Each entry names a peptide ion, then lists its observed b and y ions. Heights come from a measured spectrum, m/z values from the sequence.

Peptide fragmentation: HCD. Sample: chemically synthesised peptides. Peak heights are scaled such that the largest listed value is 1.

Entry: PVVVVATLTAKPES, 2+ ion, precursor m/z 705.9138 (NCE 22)
- 197.128 | 0.29 (b2)
- 296.197 | 0.38 (b3)
- 332.145 | 1.00 (y3)
- 395.265 | 0.39 (b4)
- 460.240 | 0.22 (y4)
- 494.334 | 0.31 (b5)
- 531.277 | 0.20 (y5)
- 540.345 | 0.02 (b11^2+)
- 565.371 | 0.24 (b6)
- 588.871 | 0.02 (b12^2+)
- 632.325 | 0.34 (y6)
- 653.392 | 0.12 (b13^2+)
- 666.419 | 0.13 (b7)
- 745.409 | 0.14 (y7)
- 779.503 | 0.10 (b8)
- 846.457 | 0.24 (y8)
- 880.550 | 0.11 (b9)
- 917.494 | 0.35 (y9)
- 951.587 | 0.09 (b10)
- 1016.562 | 0.25 (y10)
- 1079.682 | 0.25 (b11)
- 1115.631 | 0.15 (y11)
- 1214.699 | 0.17 (y12)
- 1313.767 | 0.01 (y13)

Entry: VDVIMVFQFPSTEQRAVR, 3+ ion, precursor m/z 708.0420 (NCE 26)
- 175.119 | 0.02 (y1)
- 215.103 | 0.13 (b2)
- 314.171 | 0.34 (b3)
- 427.255 | 0.10 (b4)
- 522.283 | 0.09 (y9^2+)
- 558.296 | 0.11 (b5)
- 595.817 | 0.14 (y10^2+)
- 629.384 | 0.01 (y5)
- 657.364 | 0.04 (b6)
- 659.847 | 0.17 (y11^2+)
- 733.381 | 0.71 (y12^2+)
- 782.915 | 0.63 (y13^2+)
- 848.435 | 1.00 (y14^2+)
- 904.977 | 0.44 (y15^2+)
- 954.512 | 0.13 (y16^2+)
- 1012.025 | 0.09 (y17^2+)

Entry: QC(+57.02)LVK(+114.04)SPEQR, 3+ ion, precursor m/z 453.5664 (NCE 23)
- 175.119 | 0.02 (y1)
- 265.140 | 0.37 (y4^2+)
- 289.096 | 0.05 (b2)
- 303.178 | 0.09 (y2)
- 308.656 | 0.10 (y5^2+)
- 372.197 | 0.05 (b5^2+)
- 402.181 | 0.06 (b3)
- 415.713 | 0.08 (b6^2+)
- 429.725 | 0.36 (y6^2+)
- 432.220 | 0.08 (y3)
- 479.259 | 0.12 (y7^2+)
- 501.249 | 0.15 (b4)
- 529.273 | 1.00 (y4)
- 535.801 | 0.13 (y8^2+)
- 615.817 | 0.04 (y9^2+)
- 616.305 | 0.47 (y5)
- 743.387 | 0.02 (b5)
- 830.419 | 0.03 (b6)
- 858.443 | 0.02 (y6)

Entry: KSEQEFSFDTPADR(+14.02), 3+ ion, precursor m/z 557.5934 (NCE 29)
- 173.092 | 0.01 (b3^2+)
- 189.135 | 0.17 (y1)
- 236.629 | 0.46 (y4^2+)
- 287.153 | 0.08 (y5^2+)
- 301.643 | 0.01 (b5^2+)
- 304.162 | 0.06 (y2)
- 375.199 | 0.13 (y3)
- 418.693 | 0.07 (b7^2+)
- 472.251 | 1.00 (y4)
- 573.299 | 0.26 (y5)
- 600.264 | 0.07 (b10^2+)
- 602.278 | 0.23 (b5)
- 688.326 | 0.35 (y6)
- 749.346 | 0.20 (b6)
- 835.394 | 0.10 (y7)
- 836.378 | 0.31 (b7)
- 922.427 | 0.08 (y8)
- 983.447 | 0.08 (b8)
- 1098.474 | 0.18 (b9)
- 1199.521 | 0.02 (b10)